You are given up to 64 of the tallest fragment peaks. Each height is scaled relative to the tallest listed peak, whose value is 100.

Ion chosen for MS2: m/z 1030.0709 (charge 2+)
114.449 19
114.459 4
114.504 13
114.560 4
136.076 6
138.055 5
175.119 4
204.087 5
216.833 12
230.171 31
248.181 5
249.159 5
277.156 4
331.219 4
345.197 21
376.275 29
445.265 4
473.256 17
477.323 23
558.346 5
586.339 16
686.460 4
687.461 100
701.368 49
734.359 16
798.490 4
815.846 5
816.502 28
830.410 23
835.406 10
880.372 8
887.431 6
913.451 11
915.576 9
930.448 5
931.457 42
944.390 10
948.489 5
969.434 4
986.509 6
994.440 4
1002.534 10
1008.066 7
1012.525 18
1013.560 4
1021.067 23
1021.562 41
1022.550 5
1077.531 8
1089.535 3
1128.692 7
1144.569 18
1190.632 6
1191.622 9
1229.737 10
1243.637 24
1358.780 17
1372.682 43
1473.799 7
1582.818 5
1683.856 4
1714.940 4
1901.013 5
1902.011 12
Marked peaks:
m/z 230.171: cleaved tag
m/z 345.197: b1
m/z 376.275: y1
m/z 445.265: a2
m/z 473.256: b2
m/z 477.323: y2
m/z 558.346: a3
m/z 586.339: b3
m/z 687.461: y4
m/z 701.368: b4
m/z 798.490: y5-H2O
m/z 816.502: y5
m/z 830.410: b5
m/z 913.451: b6-H2O
m/z 915.576: y6
m/z 931.457: b6
m/z 1012.525: b7-H2O
m/z 1021.067: p-H2O 2+
m/z 1021.562: p-NH3 2+
m/z 1128.692: y8
m/z 1144.569: b8
m/z 1229.737: y9
m/z 1243.637: b9
m/z 1358.780: y10
m/z 1372.682: b10
m/z 1473.799: y11
m/z 1582.818: b12
m/z 1683.856: b13
m/z 1714.940: y13
Interpretation: [TMT6plex]-DQLDETVNVEPLTK[TMT6plex]
Estimated confidence: 0.99
Alternatives: none close
Modifications: a TMT 6/10/11-plex tag on the N-terminus and a TMT 6/10/11-plex tag on K14
Calculated mass: 2058.1250 Da
Precursor mass error: +1.1 ppm
Explained intensity: 72%
Bond coverage: 11 of 13
Precursor neutral mass: 2058.127 Da
Order not shown by the fragments: V7-N8, P11-L12

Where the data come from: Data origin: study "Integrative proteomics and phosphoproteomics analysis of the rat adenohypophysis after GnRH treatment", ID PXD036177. This sample is of Rattus norvegicus origin. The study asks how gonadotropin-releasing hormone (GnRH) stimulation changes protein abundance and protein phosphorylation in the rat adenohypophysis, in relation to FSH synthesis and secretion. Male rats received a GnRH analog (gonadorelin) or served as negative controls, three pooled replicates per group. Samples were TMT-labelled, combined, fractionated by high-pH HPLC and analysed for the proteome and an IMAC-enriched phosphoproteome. Experimental condition: material: adenohypophysis; multiplexed conditions: negative control and GnRH (gonadorelin) treated. The digest was prepared with trypsin. These are HCD spectra acquired on Q Exactive HF.